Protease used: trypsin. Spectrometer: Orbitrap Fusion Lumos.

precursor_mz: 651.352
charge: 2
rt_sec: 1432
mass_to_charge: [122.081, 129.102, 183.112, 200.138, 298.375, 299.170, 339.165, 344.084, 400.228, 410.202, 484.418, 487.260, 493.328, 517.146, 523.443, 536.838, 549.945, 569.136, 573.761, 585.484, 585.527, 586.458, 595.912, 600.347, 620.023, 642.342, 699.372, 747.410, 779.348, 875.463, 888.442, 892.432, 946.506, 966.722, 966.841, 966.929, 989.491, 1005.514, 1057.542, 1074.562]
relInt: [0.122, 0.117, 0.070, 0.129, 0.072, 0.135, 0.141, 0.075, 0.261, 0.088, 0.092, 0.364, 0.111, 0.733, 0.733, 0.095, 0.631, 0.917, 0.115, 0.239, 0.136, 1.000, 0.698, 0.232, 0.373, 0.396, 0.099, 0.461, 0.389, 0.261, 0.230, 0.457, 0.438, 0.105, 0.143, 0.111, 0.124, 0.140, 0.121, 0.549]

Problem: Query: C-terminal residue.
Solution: That is arginine (R).

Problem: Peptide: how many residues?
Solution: 12 residues in total.

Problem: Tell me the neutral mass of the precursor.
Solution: The value is 1300.689 Da, the product of (m/z − 1.00728) and 2.

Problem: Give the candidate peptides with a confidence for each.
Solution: QVQAQFLSPGAR
Confidence: confident, 99%
Not ruled out: nothing close

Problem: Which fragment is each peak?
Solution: y10 (1074.56); y7 (747.41); y9 (946.51); p-H2O^2 (642.34); y5 (487.26); y4 (400.23); y8 (875.46); y6 (600.35); b3-NH3 (339.17); int(VQA) (299.17); a2 (200.14); y10-NH3 (1057.54); b4-NH3 (410.20)

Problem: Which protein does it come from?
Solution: Uncharacterized protein (SS50377_22844, A0A9P8LVM6), residues 130 to 141; number of other genes with the same peptide: 2.

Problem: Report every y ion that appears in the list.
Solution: y4, y5, y6, y7, y8, y9 and y10.